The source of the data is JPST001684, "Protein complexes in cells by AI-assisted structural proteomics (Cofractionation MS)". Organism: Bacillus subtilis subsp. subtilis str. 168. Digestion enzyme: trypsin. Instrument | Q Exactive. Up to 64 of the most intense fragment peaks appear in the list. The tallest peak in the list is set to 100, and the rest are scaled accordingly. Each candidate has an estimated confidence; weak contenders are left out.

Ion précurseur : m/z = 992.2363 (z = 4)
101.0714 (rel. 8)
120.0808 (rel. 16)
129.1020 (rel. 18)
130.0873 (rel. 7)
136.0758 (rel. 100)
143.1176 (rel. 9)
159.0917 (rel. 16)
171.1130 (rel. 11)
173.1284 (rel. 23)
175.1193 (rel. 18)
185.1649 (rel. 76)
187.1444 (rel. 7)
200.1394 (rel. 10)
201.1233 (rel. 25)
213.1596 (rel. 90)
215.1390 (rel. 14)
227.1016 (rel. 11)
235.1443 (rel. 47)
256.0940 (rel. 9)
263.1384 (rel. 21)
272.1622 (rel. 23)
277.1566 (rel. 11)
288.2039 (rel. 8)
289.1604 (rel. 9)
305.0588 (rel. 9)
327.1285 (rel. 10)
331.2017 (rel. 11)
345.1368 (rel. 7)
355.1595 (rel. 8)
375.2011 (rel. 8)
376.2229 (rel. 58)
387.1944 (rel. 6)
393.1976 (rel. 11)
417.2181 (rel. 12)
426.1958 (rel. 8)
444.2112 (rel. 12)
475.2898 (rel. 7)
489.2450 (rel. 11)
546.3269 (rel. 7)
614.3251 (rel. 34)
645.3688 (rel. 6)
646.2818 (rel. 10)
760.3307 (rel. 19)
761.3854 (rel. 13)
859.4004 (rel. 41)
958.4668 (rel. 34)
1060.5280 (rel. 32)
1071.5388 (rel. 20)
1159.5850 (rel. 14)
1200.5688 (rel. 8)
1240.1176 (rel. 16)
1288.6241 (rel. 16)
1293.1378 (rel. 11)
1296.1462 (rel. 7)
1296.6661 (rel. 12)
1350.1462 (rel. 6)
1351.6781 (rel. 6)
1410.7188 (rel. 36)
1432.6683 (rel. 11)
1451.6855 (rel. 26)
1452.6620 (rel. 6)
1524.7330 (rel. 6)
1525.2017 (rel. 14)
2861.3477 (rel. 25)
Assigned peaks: immonium Q at 101.0714, immonium Y at 136.0758, internal-VA-CO at 143.1176, immonium W at 159.0917, internal-VA at 171.1130, internal-TV-CO at 173.1284, y1+ at 175.1193, a2+ at 185.1649, internal-TV at 201.1233, b2+ at 213.1596, internal-PE at 227.1016, internal-YV-CO at 235.1443, internal-YV at 263.1384, internal-AGDT at 345.1368, internal-QPE at 355.1595, b3+ at 376.2229, y3+ at 417.2181, b4+ at 475.2898, b5+ at 546.3269, y6+ at 646.2818, y7+ at 760.3307, y14-NH3++ at 761.3854, y8+ at 859.4004, y9+ at 958.4668, y10+ at 1071.5388, y21++ at 1200.5688, y12-NH3+ at 1296.6661, y24++ at 1350.1462, y13+ at 1410.7188, y26++ at 1524.7330
Sequence: VLYVAGDTVWYDAIEDEIHTHQPEIIVVNGGDNQR
ID confidence: 0.90
Molecular formula: C176H265N47O58
Monoisotopic mass: 3964.9232 Da
Mass error: -1.8 ppm
Matched intensity: 63%
Bond coverage: 15 of 34
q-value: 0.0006
Protein match: UPF0173 protein YddR (yddR, P96655)
Species: Bacillus subtilis
Observed mass: 3964.916 Da
Order not fixed by the main ion series: V1-L2, G6-V9, W10-Y11, D12-I14, E15-Q22, P23-I25, G30-D32, N33-Q34